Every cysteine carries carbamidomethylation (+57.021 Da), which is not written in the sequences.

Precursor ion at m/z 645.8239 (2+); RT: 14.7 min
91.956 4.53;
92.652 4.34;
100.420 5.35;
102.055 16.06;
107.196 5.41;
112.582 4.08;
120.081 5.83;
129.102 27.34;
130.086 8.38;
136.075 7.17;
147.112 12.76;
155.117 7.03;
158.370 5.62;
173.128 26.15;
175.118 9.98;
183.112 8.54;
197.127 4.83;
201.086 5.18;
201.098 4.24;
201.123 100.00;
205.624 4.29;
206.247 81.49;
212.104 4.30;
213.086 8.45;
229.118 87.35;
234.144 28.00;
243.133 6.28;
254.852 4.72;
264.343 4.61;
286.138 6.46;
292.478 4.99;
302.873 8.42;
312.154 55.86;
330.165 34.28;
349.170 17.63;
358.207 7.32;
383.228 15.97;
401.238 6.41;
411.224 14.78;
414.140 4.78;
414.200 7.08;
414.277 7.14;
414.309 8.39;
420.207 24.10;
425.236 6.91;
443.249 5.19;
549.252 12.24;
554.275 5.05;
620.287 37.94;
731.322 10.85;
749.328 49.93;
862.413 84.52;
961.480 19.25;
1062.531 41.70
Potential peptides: {"VETVIEAEADSK": 0.99}
Modifications: none
Monoisotopic mass: 1289.6351 Da
Intensity explained: 70%
Bonds covered: 10 of 11
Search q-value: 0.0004
Protein's organism: Mus musculus
Assigned peaks:
| m/z | ion |
|---|---|
| 201.123 | a2 |
| 229.118 | b2 |
| 862.413 | y8 |
| 312.154 | b3-18 |
| 749.328 | y7 |
| 1062.531 | y10 |
| 620.287 | y6 |
| 330.165 | b3 |
| 234.144 | y2 |
| 129.102 | y1-18 |
| 420.207 | y4 |
| 961.480 | y9 |
| 349.170 | y3 |
| 102.055 | imm. E |
| 411.224 | b4-18 |
| 147.112 | y1 |
| 549.252 | y5 |
| 731.322 | y7-18 |
| 130.086 | y1-17 |
| 243.133 | int(IE) |
| 443.249 | int(ETVI) |
| 201.086 | int(EA) |

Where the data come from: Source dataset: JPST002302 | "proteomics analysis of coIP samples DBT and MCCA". Source organism: Mus musculus. Sample conditions: treatment: anti-MCCA antibody pull-down. Peptides were produced with trypsin as the protease. MS2 spectra: HCD, acquired on Q Exactive.